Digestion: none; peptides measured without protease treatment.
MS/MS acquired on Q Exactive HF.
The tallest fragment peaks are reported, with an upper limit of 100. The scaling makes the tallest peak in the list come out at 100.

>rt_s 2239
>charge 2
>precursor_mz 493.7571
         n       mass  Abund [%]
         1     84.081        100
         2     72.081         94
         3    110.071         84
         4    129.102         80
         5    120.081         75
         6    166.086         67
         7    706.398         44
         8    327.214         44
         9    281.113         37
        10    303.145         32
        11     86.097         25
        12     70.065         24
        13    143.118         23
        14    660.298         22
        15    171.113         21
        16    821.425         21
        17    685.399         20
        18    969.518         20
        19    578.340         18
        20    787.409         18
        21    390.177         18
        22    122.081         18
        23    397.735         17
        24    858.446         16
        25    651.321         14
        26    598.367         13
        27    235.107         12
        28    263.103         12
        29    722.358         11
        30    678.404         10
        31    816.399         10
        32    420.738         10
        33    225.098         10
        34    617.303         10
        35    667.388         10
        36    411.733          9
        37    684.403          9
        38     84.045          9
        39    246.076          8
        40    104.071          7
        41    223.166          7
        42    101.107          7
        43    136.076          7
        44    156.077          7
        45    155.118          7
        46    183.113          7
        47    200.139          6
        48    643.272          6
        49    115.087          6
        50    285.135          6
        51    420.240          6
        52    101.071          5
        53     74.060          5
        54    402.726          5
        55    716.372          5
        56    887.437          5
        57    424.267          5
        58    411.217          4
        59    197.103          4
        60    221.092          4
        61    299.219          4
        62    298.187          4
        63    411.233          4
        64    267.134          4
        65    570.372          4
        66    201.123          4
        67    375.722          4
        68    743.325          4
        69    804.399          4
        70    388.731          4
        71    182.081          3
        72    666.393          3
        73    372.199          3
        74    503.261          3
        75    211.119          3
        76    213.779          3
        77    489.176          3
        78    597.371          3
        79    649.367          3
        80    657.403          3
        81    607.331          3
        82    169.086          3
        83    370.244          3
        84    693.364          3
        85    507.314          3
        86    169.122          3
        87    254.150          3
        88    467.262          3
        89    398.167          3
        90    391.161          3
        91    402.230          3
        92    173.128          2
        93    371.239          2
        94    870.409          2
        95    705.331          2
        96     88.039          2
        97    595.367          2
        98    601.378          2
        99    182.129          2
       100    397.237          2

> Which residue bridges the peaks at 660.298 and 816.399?
Taking the difference yields 156.101, in agreement with arginine (R), residue mass 156.101.

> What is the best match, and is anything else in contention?
  VARPPGQDF | very strong

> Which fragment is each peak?
ion	m/z
imm(V)	72.081
imm(F)	120.081
y1	166.086
b7	706.398
b3	327.214
y2	281.113
imm(P)	70.065
a2	143.118
y6	660.298
b2	171.113
b8	821.425
b6	578.340
y2-18	263.103
a7	678.404
y7	816.399
imm(Q-17)	84.045
y6-17	643.272
imm(Q)	101.071
y8	887.437
b4	424.267
b8(2+)	411.217
a3	299.219
b8-17	804.399
int(PGQD)	398.167
y3-18	391.161
y8-17	870.409
imm(D)	88.039

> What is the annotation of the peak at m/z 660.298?
The ion at m/z 660.298 is y6, corresponding to the last 6 residues (PPGQDF), charge 1+.

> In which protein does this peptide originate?
WD repeat-containing protein 25 (WDR25, Q64LD2, Homo sapiens), residues 42 to 50.

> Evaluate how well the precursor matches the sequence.
The theoretical m/z is 493.7563, which gives an error of +1.5 ppm.